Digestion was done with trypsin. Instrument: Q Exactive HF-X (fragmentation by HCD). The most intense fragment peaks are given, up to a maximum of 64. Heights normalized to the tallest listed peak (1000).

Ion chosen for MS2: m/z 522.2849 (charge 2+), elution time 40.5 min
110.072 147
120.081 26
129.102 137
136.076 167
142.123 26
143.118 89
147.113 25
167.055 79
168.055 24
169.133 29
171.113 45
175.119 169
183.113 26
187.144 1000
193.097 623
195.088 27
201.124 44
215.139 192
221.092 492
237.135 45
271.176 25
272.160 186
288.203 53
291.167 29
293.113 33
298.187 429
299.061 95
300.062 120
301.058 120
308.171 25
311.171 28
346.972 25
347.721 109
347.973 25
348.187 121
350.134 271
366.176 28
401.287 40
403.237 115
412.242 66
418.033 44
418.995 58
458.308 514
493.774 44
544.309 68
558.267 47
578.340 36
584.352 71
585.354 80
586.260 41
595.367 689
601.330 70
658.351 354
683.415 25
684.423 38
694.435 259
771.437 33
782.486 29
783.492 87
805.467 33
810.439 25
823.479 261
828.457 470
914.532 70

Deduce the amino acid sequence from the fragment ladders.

The precursor at m/z 522.2849 with charge 2+ has a neutral mass of 1042.555 Da.

From a start of water plus a proton (19.018), the y ions read from the C-terminal end:
y1 175.119: +156.101 = R
y2 288.203: +113.084 = L/I
y3 401.287: +113.084 = L/I
y4 458.308: +57.021 = G
y5 595.367: +137.059 = H
y6 694.435: +99.068 = V
y7 823.479: +129.044 = E
Delta (MH+ - last y): 220.08 = a gap (could be G + Y, in either order)

b series | from N-terminus | start H+ (1.007):
b2 221.092: +220.085 = a gap (could be G + Y, in either order)
b3 350.134: +129.042 = E
b5 586.260: +236.126 = a gap (could be H + V, in either order)

What the steps support is <220.085>EVHGLLR; they leave the rest open. L is written for L/I.

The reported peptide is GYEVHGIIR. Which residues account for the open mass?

220.085: GY, 220.085 by calculation
Total: 1042.556 Da calculated, 1042.555 Da from the precursor.

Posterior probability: 99%
Peak labels:
- 110.072: imm. H
- 136.076: imm. Y
- 143.118: internal GI-CO
- 171.113: internal GI
- 175.119: y1
- 193.097: a2
- 195.088: internal HG
- 221.092: b2
- 237.135: internal VH
- 271.176: y2-NH3
- 288.203: y2
- 293.113: internal YE
- 298.187: y5++
- 308.171: internal HGI
- 347.721: y6++
- 350.134: b3
- 366.176: internal EVH
- 401.287: y3
- 403.237: y7-H2O++
- 412.242: y7++
- 458.308: y4
- 493.774: y8++
- 558.267: a5
- 578.340: y5-NH3
- 586.260: b5
- 595.367: y5
- 694.435: y6
- 805.467: y7-H2O
- 823.479: y7